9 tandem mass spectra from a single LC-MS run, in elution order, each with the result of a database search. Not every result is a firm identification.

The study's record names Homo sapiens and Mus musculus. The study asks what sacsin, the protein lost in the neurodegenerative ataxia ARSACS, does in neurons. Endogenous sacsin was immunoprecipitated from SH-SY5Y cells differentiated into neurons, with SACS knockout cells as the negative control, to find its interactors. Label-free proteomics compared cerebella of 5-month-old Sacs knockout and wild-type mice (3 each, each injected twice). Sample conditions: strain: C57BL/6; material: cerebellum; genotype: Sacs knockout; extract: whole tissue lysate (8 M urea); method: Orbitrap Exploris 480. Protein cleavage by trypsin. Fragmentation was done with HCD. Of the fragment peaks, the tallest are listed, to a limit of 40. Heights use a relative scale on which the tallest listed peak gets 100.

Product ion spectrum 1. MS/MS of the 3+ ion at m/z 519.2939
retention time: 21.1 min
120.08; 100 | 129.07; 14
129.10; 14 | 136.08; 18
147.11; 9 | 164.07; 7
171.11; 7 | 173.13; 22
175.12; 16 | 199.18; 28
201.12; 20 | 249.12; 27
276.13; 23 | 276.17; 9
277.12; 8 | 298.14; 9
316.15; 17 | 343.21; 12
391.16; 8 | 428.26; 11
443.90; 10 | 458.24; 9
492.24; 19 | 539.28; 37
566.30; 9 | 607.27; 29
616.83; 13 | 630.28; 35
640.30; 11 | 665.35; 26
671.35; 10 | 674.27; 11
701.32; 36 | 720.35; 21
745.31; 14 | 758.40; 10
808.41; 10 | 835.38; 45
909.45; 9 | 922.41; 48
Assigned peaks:
* 129.10 = y1-H2O
* 147.11 = y1
* 199.18 = a2
* 201.12 = y2-NH3
* 443.90 = y14+++
* 566.30 = y12++
* 616.83 = y13++
* 665.35 = y14++
* 758.40 = y8
Best match: IIPTSASKTEAPAAAK
How sure: probable
Alternative assignments: none
Precursor error: -1.2 ppm | Matched intensity: 18% | Backbone bonds with an ion: 5 of 15 | Protein's organism: Mus musculus | Order taken from the database: S5-K8, T9-A15
Likely also present: LSDLDSETR, charge 2, m/z 518.25; its peaks: y1 175.12, y2 276.17, b3 316.15, y4 492.24, y5 607.27, y6 720.35, y7 835.38, y8 922.41

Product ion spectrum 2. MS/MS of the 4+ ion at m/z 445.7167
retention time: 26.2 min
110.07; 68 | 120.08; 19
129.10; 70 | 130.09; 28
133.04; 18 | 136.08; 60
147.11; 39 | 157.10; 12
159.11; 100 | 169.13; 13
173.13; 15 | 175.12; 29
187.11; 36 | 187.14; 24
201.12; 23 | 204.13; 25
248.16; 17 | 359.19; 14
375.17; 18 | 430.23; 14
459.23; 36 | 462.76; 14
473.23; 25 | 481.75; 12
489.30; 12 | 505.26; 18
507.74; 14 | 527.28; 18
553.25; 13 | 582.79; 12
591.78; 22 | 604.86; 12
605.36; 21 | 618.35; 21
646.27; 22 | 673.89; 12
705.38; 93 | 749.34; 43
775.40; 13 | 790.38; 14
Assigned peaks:
* 110.07 = imm H
* 129.10 = y1-H2O
* 130.09 = y1-NH3
* 133.04 = imm C(cam)
* 136.08 = imm Y
* 147.11 = y1
* 248.16 = y2
* 359.19 = y3-NH3
* 375.17 = b5++
* 473.23 = b7++
* 489.30 = y4
* 507.74 = y9-NH3++
* 553.25 = b8++
* 646.27 = b10++
* 749.34 = b5
Best match: RYEYHPVC[+57.0215]ADLQTK
How sure: probable
Alternative assignments: none
Precursor error: -1.9 ppm | Matched intensity: 42% | Backbone bonds with an ion: 6 of 13 | Protein's organism: Mus musculus | Order taken from the database: R1-H5, P6-V7, A9-D10, L11-Q12

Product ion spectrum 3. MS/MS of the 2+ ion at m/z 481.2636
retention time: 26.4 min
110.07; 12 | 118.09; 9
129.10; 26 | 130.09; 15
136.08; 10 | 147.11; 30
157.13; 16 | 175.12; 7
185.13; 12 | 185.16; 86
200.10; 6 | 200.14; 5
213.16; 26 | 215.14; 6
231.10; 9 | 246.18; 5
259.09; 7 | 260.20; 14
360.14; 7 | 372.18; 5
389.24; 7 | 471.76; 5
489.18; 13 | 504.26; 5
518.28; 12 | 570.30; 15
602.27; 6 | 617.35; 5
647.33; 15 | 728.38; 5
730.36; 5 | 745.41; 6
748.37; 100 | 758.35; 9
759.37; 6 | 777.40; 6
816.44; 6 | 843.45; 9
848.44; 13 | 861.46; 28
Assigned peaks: none made
Best match: no peptide assigned

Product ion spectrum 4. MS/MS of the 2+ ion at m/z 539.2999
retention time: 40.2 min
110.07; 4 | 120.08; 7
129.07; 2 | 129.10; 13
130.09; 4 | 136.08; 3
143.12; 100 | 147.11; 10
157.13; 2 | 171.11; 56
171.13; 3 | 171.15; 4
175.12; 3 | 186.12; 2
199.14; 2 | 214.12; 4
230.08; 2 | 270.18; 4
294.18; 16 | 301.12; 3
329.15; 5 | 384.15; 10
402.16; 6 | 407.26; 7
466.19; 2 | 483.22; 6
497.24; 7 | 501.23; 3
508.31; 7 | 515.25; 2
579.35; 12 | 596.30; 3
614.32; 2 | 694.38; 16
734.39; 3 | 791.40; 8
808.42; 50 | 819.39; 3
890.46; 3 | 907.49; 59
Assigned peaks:
* 120.08 = imm F
* 129.10 = y1-H2O
* 130.09 = y1-NH3
* 143.12 = a2
* 147.11 = y1
* 171.11 = b2
* 171.15 = int VV-CO
* 186.12 = int VN-CO
* 199.14 = int VV
* 214.12 = int VN
* 230.08 = int ND
* 270.18 = b3
* 294.18 = y2
* 301.12 = int NDA
* 329.15 = int VND
* 402.16 = int NDAT
* 407.26 = y3
* 508.31 = y4
* 579.35 = y5
* 694.38 = y6
* 791.40 = y7-NH3
* 808.42 = y7
* 890.46 = y8-NH3
* 907.49 = y8
Best match: AVVNDATIFK
How sure: secure
Alternative assignments: none
Precursor error: -1.3 ppm | Matched intensity: 87% | Backbone bonds with an ion: 8 of 9 | Order taken from the database: A1-V2

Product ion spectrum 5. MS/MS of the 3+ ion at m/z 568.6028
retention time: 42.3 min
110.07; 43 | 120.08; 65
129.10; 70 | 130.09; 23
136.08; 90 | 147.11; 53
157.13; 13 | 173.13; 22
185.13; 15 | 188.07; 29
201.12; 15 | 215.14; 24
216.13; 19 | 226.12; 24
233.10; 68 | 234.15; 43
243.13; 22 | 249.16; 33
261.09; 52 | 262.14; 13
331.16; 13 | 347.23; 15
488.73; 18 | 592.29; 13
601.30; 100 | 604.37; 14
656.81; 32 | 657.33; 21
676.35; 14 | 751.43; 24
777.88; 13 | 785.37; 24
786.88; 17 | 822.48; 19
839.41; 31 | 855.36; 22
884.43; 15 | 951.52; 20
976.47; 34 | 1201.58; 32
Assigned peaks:
* 110.07 = imm H
* 129.10 = y1-H2O
* 130.09 = y1-NH3
* 136.08 = imm Y
* 147.11 = y1
* 173.13 = int IS-CO
* 201.12 = int IS
* 215.14 = int EL-CO
* 216.13 = y2-H2O
* 226.12 = int PQ
* 233.10 = a2
* 234.15 = y2
* 243.13 = int EL
* 261.09 = b2
* 347.23 = y3
* 592.29 = y10-H2O++
* 601.30 = y10++
* 656.81 = y11-H2O++
* 676.35 = y6
* 777.88 = y13-H2O++
* 786.88 = y13++
* 839.41 = y7
* 976.47 = y8
* 1201.58 = y10
Best match: MELEPQHYDVDISK
How sure: secure
Alternative assignments: none
Precursor error: -0.4 ppm | Matched intensity: 71% | Backbone bonds with an ion: 9 of 13 | Protein's organism: Mus musculus | Order taken from the database: L3-E4, P5-Q6, D9-D11

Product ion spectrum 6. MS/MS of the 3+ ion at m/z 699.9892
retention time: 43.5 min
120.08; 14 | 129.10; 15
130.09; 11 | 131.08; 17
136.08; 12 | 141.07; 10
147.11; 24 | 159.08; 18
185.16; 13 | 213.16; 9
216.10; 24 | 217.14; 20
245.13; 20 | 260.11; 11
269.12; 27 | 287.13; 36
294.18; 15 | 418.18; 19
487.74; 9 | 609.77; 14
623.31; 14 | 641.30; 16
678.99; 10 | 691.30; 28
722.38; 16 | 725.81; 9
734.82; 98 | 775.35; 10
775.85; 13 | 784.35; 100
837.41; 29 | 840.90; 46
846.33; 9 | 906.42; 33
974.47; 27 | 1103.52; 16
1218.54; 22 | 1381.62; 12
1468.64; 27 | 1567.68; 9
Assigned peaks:
* 120.08 = imm F
* 129.10 = y1-H2O
* 130.09 = y1-NH3
* 131.08 = a2
* 136.08 = imm Y
* 141.07 = b2-H2O
* 147.11 = y1
* 159.08 = b2
* 185.16 = int IV-CO
* 213.16 = int IV
* 216.10 = int SQ
* 217.14 = int MI-CO
* 245.13 = int MI
* 260.11 = int QM
* 269.12 = b3-H2O
* 287.13 = b3
* 294.18 = y2
* 418.18 = b4
* 487.74 = y8++
* 609.77 = y10++
* 623.31 = y5
* 691.30 = y11++
* 722.38 = y6
* 725.81 = y12-H2O++
* 734.82 = y12++
* 775.35 = y13-H2O++
* 775.85 = y13-NH3++
* 784.35 = y13++
* 837.41 = y7
* 840.90 = y14++
* 906.42 = y15++
* 974.47 = y8
* 1103.52 = y9
* 1218.54 = y10
* 1468.64 = y12
Best match: ASQMIVSYDEHDVNNTFK
How sure: secure
Alternative assignments: none
Precursor error: -0.7 ppm | Matched intensity: 94% | Backbone bonds with an ion: 14 of 17 | Protein's organism: Mus musculus | Order taken from the database: A1-S2, N14-T16

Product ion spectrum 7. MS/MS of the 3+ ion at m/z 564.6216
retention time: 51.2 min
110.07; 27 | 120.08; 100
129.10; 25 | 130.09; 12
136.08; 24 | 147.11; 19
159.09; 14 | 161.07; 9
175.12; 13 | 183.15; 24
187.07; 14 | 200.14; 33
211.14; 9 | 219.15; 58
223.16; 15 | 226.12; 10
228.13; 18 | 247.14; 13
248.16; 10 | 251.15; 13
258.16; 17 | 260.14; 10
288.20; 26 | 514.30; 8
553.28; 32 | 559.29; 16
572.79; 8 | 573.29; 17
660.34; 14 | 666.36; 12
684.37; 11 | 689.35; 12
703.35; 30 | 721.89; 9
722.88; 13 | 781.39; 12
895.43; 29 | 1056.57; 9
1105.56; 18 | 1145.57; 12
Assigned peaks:
* 129.10 = y1-H2O
* 130.09 = y1-NH3
* 147.11 = y1
* 200.14 = b2
* 559.29 = y11++
* 573.29 = b11++
* 689.35 = y13++
Best match: KADM[+15.9949]LESIAIGIDDGK
How sure: favoured
Alternative assignments: VQSM[+15.9949]RKSPSGAGSGAQK [outside chance]

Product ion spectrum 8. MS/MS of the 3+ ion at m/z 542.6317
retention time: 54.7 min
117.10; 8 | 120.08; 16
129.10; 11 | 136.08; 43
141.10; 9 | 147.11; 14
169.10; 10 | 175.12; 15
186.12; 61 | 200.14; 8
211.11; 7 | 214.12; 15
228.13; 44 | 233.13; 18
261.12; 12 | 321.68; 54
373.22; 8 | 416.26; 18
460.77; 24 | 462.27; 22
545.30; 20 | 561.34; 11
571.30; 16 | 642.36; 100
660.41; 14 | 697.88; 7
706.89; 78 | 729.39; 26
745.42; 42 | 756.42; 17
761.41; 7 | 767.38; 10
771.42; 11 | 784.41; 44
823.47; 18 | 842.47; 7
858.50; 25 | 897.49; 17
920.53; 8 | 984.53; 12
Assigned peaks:
* 175.12 = y1
* 186.12 = a2
* 214.12 = b2
* 321.68 = y5++
* 416.26 = y3
* 545.30 = y4
* 571.30 = int LRWD
* 642.36 = y5
* 697.88 = y11-H2O++
* 706.89 = y11++
* 729.39 = y6
* 756.42 = y12++
* 767.38 = b6-NH3
* 784.41 = b6
* 842.47 = y7
* 897.49 = b7
* 984.53 = b8
Best match: NVLRWDLSPEQIR
How sure: secure
Alternative assignments: none
Precursor error: +2.9 ppm | Matched intensity: 57% | Backbone bonds with an ion: 8 of 12 | Protein's organism: Mus musculus | Order taken from the database: L3-D6, Q11-I12

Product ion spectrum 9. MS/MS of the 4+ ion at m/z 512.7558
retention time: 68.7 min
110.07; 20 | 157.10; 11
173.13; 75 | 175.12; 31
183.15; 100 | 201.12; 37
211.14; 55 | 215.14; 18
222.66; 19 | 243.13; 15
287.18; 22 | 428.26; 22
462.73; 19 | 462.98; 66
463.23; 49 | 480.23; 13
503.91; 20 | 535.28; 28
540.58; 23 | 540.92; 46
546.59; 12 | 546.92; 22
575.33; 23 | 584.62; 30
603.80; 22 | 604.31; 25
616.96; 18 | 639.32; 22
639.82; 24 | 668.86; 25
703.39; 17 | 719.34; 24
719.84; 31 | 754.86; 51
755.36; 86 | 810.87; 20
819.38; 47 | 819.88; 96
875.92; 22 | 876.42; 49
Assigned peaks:
* 110.07 = imm H
* 173.13 = a2
* 175.12 = y1
* 201.12 = b2
* 222.66 = y3++
* 287.18 = y4++
* 462.73 = y15++++
* 535.28 = y8++
* 546.59 = y13+++
* 546.92 = y13+++ isotope
* 603.80 = y9++
* 604.31 = y9++ isotope
* 639.32 = y10++
* 639.82 = y10++ isotope
* 719.34 = y11++
* 719.84 = y11++ isotope
* 754.86 = y12++
* 755.36 = y12++ isotope
* 810.87 = y13-NH3++
* 819.38 = y13++
* 875.92 = y14++
Best match: LSPLEAC[+57.0215]AHSFFDELRR
How sure: secure
Alternative assignments: none
Precursor error: -0.2 ppm | Matched intensity: 49% | Backbone bonds with an ion: 11 of 16 | Protein's organism: Mus musculus | Order taken from the database: L1-S2, S10-D13, L15-R16